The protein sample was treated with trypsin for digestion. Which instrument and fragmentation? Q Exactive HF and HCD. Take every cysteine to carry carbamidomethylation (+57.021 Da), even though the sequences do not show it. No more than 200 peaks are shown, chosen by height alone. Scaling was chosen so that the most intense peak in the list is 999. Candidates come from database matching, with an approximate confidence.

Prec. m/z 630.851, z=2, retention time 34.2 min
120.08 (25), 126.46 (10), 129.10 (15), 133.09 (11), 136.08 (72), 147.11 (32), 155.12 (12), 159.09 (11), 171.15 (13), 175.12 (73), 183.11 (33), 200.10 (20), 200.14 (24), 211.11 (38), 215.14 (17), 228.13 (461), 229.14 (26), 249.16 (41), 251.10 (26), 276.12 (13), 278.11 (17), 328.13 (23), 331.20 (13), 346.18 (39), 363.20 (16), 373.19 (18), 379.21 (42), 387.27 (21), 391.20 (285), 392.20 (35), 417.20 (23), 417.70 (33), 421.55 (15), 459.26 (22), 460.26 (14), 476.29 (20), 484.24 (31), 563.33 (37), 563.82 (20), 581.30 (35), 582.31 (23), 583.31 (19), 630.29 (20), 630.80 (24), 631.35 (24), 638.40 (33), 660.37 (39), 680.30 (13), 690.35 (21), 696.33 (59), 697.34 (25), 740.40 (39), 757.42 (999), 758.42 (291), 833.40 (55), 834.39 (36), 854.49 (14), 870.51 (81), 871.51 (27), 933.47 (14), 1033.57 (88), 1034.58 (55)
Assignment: LNYIPGSELVR
Match confidence: very strong
Also possible: none
Explained intensity: 75%
Bonds covered: 6 of 10
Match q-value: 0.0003
Observed mass: 1259.687 Da
Order not shown by the fragments: L1-N2, G6-E8, L9-V10
Fragment assignments: 136.08 imm Y; 175.12 y1; 200.14 a2; 211.11 b2-NH3; 228.13 b2; 229.14 b2 isotope; 278.11 int NY; 363.20 a3; 373.19 b3-H2O; 379.21 y7++; 387.27 y3; 391.20 b3; 392.20 b3 isotope; 484.24 int PGSEL; 583.31 int PGSELV; 660.37 y6; 740.40 y7-NH3; 757.42 y7; 758.42 y7 isotope; 870.51 y8; 871.51 y8 isotope; 1033.57 y9; 1034.58 y9 isotope